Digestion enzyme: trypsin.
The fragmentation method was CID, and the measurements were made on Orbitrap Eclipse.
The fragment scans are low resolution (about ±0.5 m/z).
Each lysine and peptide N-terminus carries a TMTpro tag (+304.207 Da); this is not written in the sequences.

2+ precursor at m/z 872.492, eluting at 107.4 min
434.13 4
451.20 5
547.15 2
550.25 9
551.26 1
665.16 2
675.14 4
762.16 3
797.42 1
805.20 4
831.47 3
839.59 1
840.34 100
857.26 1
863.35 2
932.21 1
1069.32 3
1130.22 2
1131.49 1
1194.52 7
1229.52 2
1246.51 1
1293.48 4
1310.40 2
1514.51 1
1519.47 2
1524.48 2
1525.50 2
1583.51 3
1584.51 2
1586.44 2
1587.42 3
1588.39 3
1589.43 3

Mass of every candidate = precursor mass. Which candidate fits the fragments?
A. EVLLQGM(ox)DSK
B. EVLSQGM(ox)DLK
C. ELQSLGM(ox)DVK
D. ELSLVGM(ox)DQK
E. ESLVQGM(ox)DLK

C = ELQSLGM(ox)DVK.

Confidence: 99%
Peak labels: 451.20 = y1, 550.25 = y2, 551.26 = y2 isotope, 665.16 = y3, 675.14 = b3, 762.16 = b4, 863.35 = precursor-H2O²⁺, 1069.32 = y7, 1194.52 = b8, 1310.40 = y9